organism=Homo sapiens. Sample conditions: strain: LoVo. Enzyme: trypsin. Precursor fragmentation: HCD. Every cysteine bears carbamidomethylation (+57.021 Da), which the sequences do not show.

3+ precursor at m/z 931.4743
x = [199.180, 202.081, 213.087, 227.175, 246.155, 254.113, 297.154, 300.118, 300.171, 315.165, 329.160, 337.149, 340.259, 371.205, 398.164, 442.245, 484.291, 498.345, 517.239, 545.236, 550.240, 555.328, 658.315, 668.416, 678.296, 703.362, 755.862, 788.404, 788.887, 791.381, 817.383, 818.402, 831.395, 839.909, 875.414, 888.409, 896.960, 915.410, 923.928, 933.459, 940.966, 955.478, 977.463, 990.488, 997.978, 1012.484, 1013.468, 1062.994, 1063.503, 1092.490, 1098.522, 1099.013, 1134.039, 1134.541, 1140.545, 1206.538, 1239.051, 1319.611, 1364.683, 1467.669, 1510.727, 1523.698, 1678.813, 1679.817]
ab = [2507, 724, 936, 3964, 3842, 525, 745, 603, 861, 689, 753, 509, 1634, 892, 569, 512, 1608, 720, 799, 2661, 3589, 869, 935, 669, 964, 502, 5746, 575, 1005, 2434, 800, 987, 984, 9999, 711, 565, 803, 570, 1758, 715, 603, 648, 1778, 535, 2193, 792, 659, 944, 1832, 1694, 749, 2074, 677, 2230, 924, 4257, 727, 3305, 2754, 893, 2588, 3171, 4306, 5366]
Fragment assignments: 246.155: y2 | 818.402: y7 | 1012.484: y9 | 1140.545: y10 | 1510.727: y14 | 755.862: y14^2+ | 791.381: y15^2+ | 1678.813: y16 | 839.909: y16^2+ | 1062.994: y20^2+ | 1098.522: y21^2+ | 1134.039: y22^2+ | 227.175: b2 | 340.259: b3 | 668.416: b6 | 831.395: y16-17^2+ | 199.180: a2 | 297.154: int(SVQ-18) | 300.171: int(IW) | 315.165: int(SVQ) | 329.160: int(WAA) | 371.205: int(IWA) | 442.245: int(IWAA) | 484.291: int(IIWA) | 1063.503: y20^2+ isotope | 1679.817: y16 isotope
Possible peptides:
* LIIWAAMDSIPAPSSVQGHNLTEDAR	99%
PTMs: none; Chemical formula: C122H194N34O39S; Calculated mass: 2791.3963 Da; Error: +1.7 ppm; Explained intensity: 53%; From protein: RNA polymerase II elongation factor ELL3 (ELL3, Q9HB65); Location: 110-135; Protein's organism: Homo sapiens; Neutral mass: 2791.401 Da